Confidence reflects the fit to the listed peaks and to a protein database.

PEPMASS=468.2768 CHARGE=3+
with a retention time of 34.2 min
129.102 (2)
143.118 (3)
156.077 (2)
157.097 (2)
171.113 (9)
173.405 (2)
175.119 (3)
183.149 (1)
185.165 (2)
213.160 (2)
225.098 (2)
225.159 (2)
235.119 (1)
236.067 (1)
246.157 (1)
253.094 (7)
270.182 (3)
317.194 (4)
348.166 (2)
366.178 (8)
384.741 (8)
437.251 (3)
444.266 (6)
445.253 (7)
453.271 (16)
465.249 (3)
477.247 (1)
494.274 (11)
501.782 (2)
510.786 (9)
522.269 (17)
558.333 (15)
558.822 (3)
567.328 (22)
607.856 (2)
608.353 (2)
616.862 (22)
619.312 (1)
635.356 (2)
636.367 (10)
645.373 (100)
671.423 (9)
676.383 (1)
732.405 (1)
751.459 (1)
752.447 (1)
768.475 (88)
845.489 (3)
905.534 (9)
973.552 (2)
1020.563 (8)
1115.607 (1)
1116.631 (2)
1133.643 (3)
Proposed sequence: IGVLDHPLLQAAR, 0.99
Mods: none
Molecular formula: C63H107N19O17
Calculated monoisotopic mass: 1401.8092 Da
Share of listed intensity explained: 86%
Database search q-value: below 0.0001
Protein: 6-aminohexanoate-cyclic-dimer hydrolase (nylA1, A0A0D8FVF4)
Precursor neutral mass: 1401.809 Da
Residues the ladder does not order: none
What each peak is:
* 129.10 = GV-CO internal
* 143.12 = a2
* 157.10 = GV internal
* 171.11 = b2
* 175.12 = y1
* 185.17 = VL-CO internal
* 213.16 = VL internal
* 225.10 = DH-CO internal
* 235.12 = HP internal
* 246.16 = y2
* 253.09 = DH internal
* 270.18 = b3
* 317.19 = y3
* 366.18 = LDH internal
* 384.74 = y7^2
* 445.25 = y4
* 453.27 = y8^2
* 465.25 = VLDH internal
* 501.78 = y9-H2O^2
* 510.79 = y9^2
* 558.33 = y5
* 567.33 = y10^2
* 607.86 = y11-H2O^2
* 608.35 = y11-NH3^2
* 616.86 = y11^2
* 635.36 = b6
* 636.37 = y12-H2O^2
* 645.37 = y12^2
* 671.42 = y6
* 732.41 = b7
* 768.48 = y7
* 845.49 = b8
* 905.53 = y8
* 1020.56 = y9
* 1133.64 = y10

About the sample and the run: Sample source (organism): Ferrimicrobium acidiphilum DSM 19497. Conditions of this sample: strain: DSM 19497; material: cells. Peptides were produced with trypsin as the protease. The fragmentation method was HCD, and the measurements were made on Orbitrap Fusion.